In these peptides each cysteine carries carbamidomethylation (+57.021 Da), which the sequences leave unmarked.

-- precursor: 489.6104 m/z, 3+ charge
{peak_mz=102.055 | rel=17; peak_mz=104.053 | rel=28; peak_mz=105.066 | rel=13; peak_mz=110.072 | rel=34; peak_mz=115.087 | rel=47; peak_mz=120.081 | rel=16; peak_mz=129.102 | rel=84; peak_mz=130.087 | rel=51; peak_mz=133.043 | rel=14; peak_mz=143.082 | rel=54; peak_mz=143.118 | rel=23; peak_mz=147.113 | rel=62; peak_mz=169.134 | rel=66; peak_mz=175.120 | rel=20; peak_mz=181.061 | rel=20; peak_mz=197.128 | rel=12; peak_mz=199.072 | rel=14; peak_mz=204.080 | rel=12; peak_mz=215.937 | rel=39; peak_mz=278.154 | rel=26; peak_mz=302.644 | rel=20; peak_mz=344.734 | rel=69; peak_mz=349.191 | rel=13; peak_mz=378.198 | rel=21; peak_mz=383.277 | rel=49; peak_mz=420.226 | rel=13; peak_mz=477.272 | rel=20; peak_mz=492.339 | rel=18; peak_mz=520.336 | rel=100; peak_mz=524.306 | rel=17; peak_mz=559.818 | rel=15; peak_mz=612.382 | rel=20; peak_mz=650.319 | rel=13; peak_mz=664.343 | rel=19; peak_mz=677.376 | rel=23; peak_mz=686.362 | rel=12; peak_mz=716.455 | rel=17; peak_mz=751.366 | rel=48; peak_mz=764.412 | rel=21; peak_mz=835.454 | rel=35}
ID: IIRHPVTTEAAMK
ID confidence: confident, 99%
PTMs: none; Chemical formula: C64H111N19O18S; Intensity explained: 66%; Cleavages seen: 9 of 12; Organism: Echinococcus multilocularis; Residues whose order the peaks leave open: I2-R3, P5-V6, T8-E9
Explained peaks: b4 520.336 | y1-H2O 129.102 | internal PV-CO 169.134 | y1 147.113 | internal AA 143.082 | y1-NH3 130.087 | b3 383.277 | y7 751.366 | internal AA-CO 115.087 | imm. H 110.072 | imm. M 104.053 | y2 278.154 | y12^2 677.376 | a4 492.339 | b9^2 524.306 | imm. E 102.055 | b6 716.455 | b10^2 559.818 | y4 420.226 | y6 650.319 | y3 349.191 | internal PV 197.128

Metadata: Sample species: Echinococcus multilocularis. Conditions of this sample: material: metacestode vesicle tissue; method: nanoLC C18, Q Exactive, data-dependent label-free. The digestion used trypsin. Note that fragmentation was by HCD.